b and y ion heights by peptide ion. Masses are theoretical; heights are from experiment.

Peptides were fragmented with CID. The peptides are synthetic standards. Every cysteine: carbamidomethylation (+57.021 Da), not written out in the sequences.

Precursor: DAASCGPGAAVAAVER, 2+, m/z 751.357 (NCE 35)
Peak: 258.108, Intensity: 4 b3
Peak: 304.162, Intensity: 19 y2
Peak: 345.140, Intensity: 10 b4
Peak: 403.230, Intensity: 25 y3
Peak: 422.238, Intensity: 1 y9(2+)
Peak: 470.764, Intensity: 4 y10(2+)
Peak: 474.267, Intensity: 36 y4
Peak: 499.275, Intensity: 4 y11(2+)
Peak: 505.171, Intensity: 13 b5
Peak: 545.304, Intensity: 68 y5
Peak: 562.193, Intensity: 20 b6
Peak: 579.290, Intensity: 26 y12(2+)
Peak: 622.806, Intensity: 92 y13(2+)
Peak: 644.373, Intensity: 42 y6
Peak: 658.325, Intensity: 40 y14(2+)
Peak: 659.245, Intensity: 4 b7
Peak: 693.843, Intensity: 3 y15(2+)
Peak: 715.410, Intensity: 70 y7
Peak: 716.267, Intensity: 16 b8
Peak: 786.447, Intensity: 14 y8
Peak: 787.304, Intensity: 33 b9
Peak: 843.468, Intensity: 5 y9
Peak: 858.341, Intensity: 21 b10
Peak: 940.521, Intensity: 85 y10
Peak: 957.409, Intensity: 32 b11
Peak: 997.543, Intensity: 100 y11
Peak: 1028.447, Intensity: 23 b12
Peak: 1099.484, Intensity: 25 b13
Peak: 1157.573, Intensity: 34 y12
Peak: 1198.552, Intensity: 29 b14
Peak: 1244.605, Intensity: 12 y13
Peak: 1315.642, Intensity: 1 y14
Peak: 1327.595, Intensity: 9 b15

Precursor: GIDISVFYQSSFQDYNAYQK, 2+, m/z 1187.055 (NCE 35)
Peak: 399.224, Intensity: 3 b4
Peak: 438.235, Intensity: 15 y3
Peak: 486.256, Intensity: 5 b5
Peak: 509.272, Intensity: 12 y4
Peak: 585.324, Intensity: 6 b6
Peak: 623.315, Intensity: 24 y5
Peak: 632.286, Intensity: 3 y10(2+)
Peak: 732.393, Intensity: 9 b7
Peak: 786.378, Intensity: 27 y6
Peak: 821.363, Intensity: 3 y13(2+)
Peak: 895.456, Intensity: 15 b8
Peak: 901.405, Intensity: 48 y7
Peak: 944.431, Intensity: 7 y15(2+)
Peak: 987.947, Intensity: 7 y16(2+)
Peak: 1023.515, Intensity: 20 b9
Peak: 1029.464, Intensity: 47 y8
Peak: 1044.489, Intensity: 6 y17(2+)
Peak: 1110.547, Intensity: 18 b10
Peak: 1158.545, Intensity: 10 y19(2+)
Peak: 1176.532, Intensity: 28 y9
Peak: 1197.579, Intensity: 2 b11
Peak: 1263.564, Intensity: 58 y10
Peak: 1344.647, Intensity: 9 b12
Peak: 1350.596, Intensity: 100 y11
Peak: 1472.706, Intensity: 16 b13
Peak: 1478.655, Intensity: 51 y12
Peak: 1587.733, Intensity: 15 b14
Peak: 1641.718, Intensity: 56 y13
Peak: 1750.796, Intensity: 17 b15
Peak: 1788.786, Intensity: 67 y14
Peak: 1864.839, Intensity: 10 b16
Peak: 1887.855, Intensity: 10 y15
Peak: 1935.876, Intensity: 16 b17
Peak: 1974.887, Intensity: 10 y16

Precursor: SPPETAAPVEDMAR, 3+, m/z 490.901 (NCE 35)
Peak: 175.119, Intensity: 4 y1
Peak: 185.092, Intensity: 1 b2
Peak: 189.102, Intensity: 1 y3(2+)
Peak: 246.156, Intensity: 5 y2
Peak: 282.145, Intensity: 1 b3
Peak: 311.137, Intensity: 7 y5(2+)
Peak: 377.197, Intensity: 11 y3
Peak: 409.197, Intensity: 100 y7(2+)
Peak: 411.187, Intensity: 1 b4
Peak: 444.716, Intensity: 25 y8(2+)
Peak: 480.234, Intensity: 1 y9(2+)
Peak: 492.223, Intensity: 3 y4
Peak: 512.235, Intensity: 1 b5
Peak: 583.272, Intensity: 6 b6
Peak: 621.266, Intensity: 39 y5
Peak: 643.806, Intensity: 2 y12(2+)
Peak: 654.309, Intensity: 11 b7
Peak: 692.332, Intensity: 1 y13(2+)
Peak: 720.334, Intensity: 8 y6
Peak: 751.362, Intensity: 1 b8
Peak: 817.387, Intensity: 4 y7
Peak: 850.430, Intensity: 2 b9
Peak: 888.424, Intensity: 1 y8
Peak: 979.473, Intensity: 1 b10
Peak: 1094.500, Intensity: 1 b11

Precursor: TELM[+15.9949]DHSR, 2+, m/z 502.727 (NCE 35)
Peak: 175.119, Intensity: 5 y1
Peak: 231.098, Intensity: 30 b2
Peak: 262.151, Intensity: 14 y2
Peak: 331.140, Intensity: 5 y5(2+)
Peak: 344.182, Intensity: 12 b3
Peak: 372.155, Intensity: 2 b6(2+)
Peak: 387.682, Intensity: 100 y6(2+)
Peak: 399.210, Intensity: 22 y3
Peak: 415.671, Intensity: 1 b7(2+)
Peak: 452.203, Intensity: 16 y7(2+)
Peak: 491.217, Intensity: 15 b4
Peak: 514.237, Intensity: 24 y4
Peak: 606.244, Intensity: 7 b5
Peak: 661.272, Intensity: 32 y5
Peak: 743.303, Intensity: 12 b6
Peak: 774.356, Intensity: 54 y6
Peak: 830.335, Intensity: 6 b7
Peak: 903.399, Intensity: 1 y7

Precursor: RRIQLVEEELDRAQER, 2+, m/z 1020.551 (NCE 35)
Peak: 304.162, Intensity: 1 y2
Peak: 313.210, Intensity: 1 b2
Peak: 426.294, Intensity: 1 b3
Peak: 432.220, Intensity: 1 y3
Peak: 503.257, Intensity: 12 y4
Peak: 554.352, Intensity: 1 b4
Peak: 659.358, Intensity: 25 y5
Peak: 667.436, Intensity: 1 b5
Peak: 687.336, Intensity: 1 y11(2+)
Peak: 691.375, Intensity: 1 b11(2+)
Peak: 766.505, Intensity: 2 b6
Peak: 769.426, Intensity: 1 b12(2+)
Peak: 774.385, Intensity: 1 y6
Peak: 804.944, Intensity: 1 b13(2+)
Peak: 807.908, Intensity: 1 y13(2+)
Peak: 864.450, Intensity: 2 y14(2+)
Peak: 868.974, Intensity: 32 b14(2+)
Peak: 887.469, Intensity: 3 y7
Peak: 895.547, Intensity: 23 b7
Peak: 933.495, Intensity: 100 b15(2+)
Peak: 942.500, Intensity: 70 y15(2+)
Peak: 1024.590, Intensity: 4 b8
Peak: 1145.555, Intensity: 7 y9
Peak: 1153.632, Intensity: 5 b9
Peak: 1266.716, Intensity: 2 b10
Peak: 1274.597, Intensity: 1 y10
Peak: 1373.666, Intensity: 1 y11
Peak: 1381.743, Intensity: 36 b11
Peak: 1486.750, Intensity: 1 y12
Peak: 1537.844, Intensity: 1 b12
Peak: 1608.882, Intensity: 1 b13
Peak: 1614.808, Intensity: 1 y13
Peak: 1727.892, Intensity: 3 y14
Peak: 1736.940, Intensity: 1 b14
Peak: 1865.983, Intensity: 7 b15
Peak: 1883.993, Intensity: 1 y15

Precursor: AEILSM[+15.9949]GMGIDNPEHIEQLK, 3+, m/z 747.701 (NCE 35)
Peak: 201.087, Intensity: 1 b2
Peak: 260.197, Intensity: 1 y2
Peak: 314.171, Intensity: 14 b3
Peak: 384.224, Intensity: 1 y6(2+)
Peak: 388.255, Intensity: 1 y3
Peak: 427.255, Intensity: 6 b4
Peak: 448.745, Intensity: 1 y7(2+)
Peak: 497.272, Intensity: 3 y8(2+)
Peak: 514.287, Intensity: 2 b5
Peak: 517.298, Intensity: 1 y4
Peak: 554.293, Intensity: 8 y9(2+)
Peak: 611.807, Intensity: 8 y10(2+)
Peak: 630.382, Intensity: 1 y5
Peak: 661.323, Intensity: 5 b6
Peak: 668.349, Intensity: 3 y11(2+)
Peak: 696.859, Intensity: 17 y12(2+)
Peak: 718.344, Intensity: 2 b7
Peak: 762.380, Intensity: 6 y13(2+)
Peak: 767.441, Intensity: 1 y6
Peak: 790.891, Intensity: 27 y14(2+)
Peak: 806.361, Intensity: 1 b15(2+)
Peak: 849.384, Intensity: 4 b8
Peak: 862.903, Intensity: 1 b16(2+)
Peak: 864.408, Intensity: 21 y15(2+)
Peak: 896.484, Intensity: 1 y7
Peak: 906.406, Intensity: 1 b9
Peak: 907.924, Intensity: 100 y16(2+)
Peak: 927.424, Intensity: 1 b17(2+)
Peak: 964.466, Intensity: 76 y17(2+)
Peak: 991.453, Intensity: 1 b18(2+)
Peak: 993.536, Intensity: 1 y8
Peak: 1019.490, Intensity: 2 b10
Peak: 1021.008, Intensity: 41 y18(2+)
Peak: 1047.995, Intensity: 1 b19(2+)
Peak: 1107.579, Intensity: 1 y9
Peak: 1134.517, Intensity: 2 b11
Peak: 1222.606, Intensity: 1 y10
Peak: 1248.560, Intensity: 1 b12
Peak: 1335.690, Intensity: 1 y11
Peak: 1392.712, Intensity: 1 y12
Peak: 1474.655, Intensity: 1 b14

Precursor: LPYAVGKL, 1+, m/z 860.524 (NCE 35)
Peak: 260.197, Intensity: 1 y2
Peak: 317.218, Intensity: 4 y3
Peak: 374.207, Intensity: 4 b3
Peak: 416.287, Intensity: 10 y4
Peak: 445.245, Intensity: 22 b4
Peak: 487.324, Intensity: 21 y5
Peak: 544.313, Intensity: 60 b5
Peak: 601.334, Intensity: 27 b6
Peak: 650.387, Intensity: 14 y6
Peak: 729.429, Intensity: 100 b7
Peak: 747.440, Intensity: 23 y7

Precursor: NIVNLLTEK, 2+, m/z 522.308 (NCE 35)
Peak: 147.113, Intensity: 1 y1
Peak: 228.134, Intensity: 19 b2
Peak: 276.155, Intensity: 1 y2
Peak: 302.189, Intensity: 1 y5(2+)
Peak: 327.203, Intensity: 7 b3
Peak: 359.211, Intensity: 1 y6(2+)
Peak: 377.203, Intensity: 8 y3
Peak: 408.745, Intensity: 3 y7(2+)
Peak: 441.246, Intensity: 1 b4
Peak: 465.287, Intensity: 2 y8(2+)
Peak: 490.287, Intensity: 4 y4
Peak: 554.330, Intensity: 2 b5
Peak: 603.371, Intensity: 2 y5
Peak: 667.414, Intensity: 6 b6
Peak: 717.414, Intensity: 15 y6
Peak: 768.461, Intensity: 1 b7
Peak: 816.483, Intensity: 100 y7
Peak: 897.504, Intensity: 1 b8
Peak: 929.567, Intensity: 1 y8

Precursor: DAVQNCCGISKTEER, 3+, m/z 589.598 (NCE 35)
Peak: 175.119, Intensity: 1 y1
Peak: 187.071, Intensity: 5 b2
Peak: 217.106, Intensity: 1 y3(2+)
Peak: 286.140, Intensity: 9 b3
Peak: 304.162, Intensity: 3 y2
Peak: 331.677, Intensity: 2 y5(2+)
Peak: 375.193, Intensity: 5 y6(2+)
Peak: 414.198, Intensity: 2 b4
Peak: 431.735, Intensity: 1 y7(2+)
Peak: 433.204, Intensity: 1 y3
Peak: 460.246, Intensity: 3 y8(2+)
Peak: 534.252, Intensity: 3 y4
Peak: 540.261, Intensity: 6 y9(2+)
Peak: 617.271, Intensity: 1 b11(2+)
Peak: 620.276, Intensity: 7 y10(2+)
Peak: 662.347, Intensity: 1 y5
Peak: 677.298, Intensity: 33 y11(2+)
Peak: 688.272, Intensity: 1 b6
Peak: 741.327, Intensity: 100 y12(2+)
Peak: 749.379, Intensity: 1 y6
Peak: 790.861, Intensity: 15 y13(2+)
Peak: 826.380, Intensity: 1 y14(2+)
Peak: 848.303, Intensity: 1 b7
Peak: 862.463, Intensity: 1 y7
Peak: 905.324, Intensity: 1 b8
Peak: 919.484, Intensity: 1 y8
Peak: 1018.408, Intensity: 1 b9
Peak: 1079.515, Intensity: 1 y9
Peak: 1105.440, Intensity: 1 b10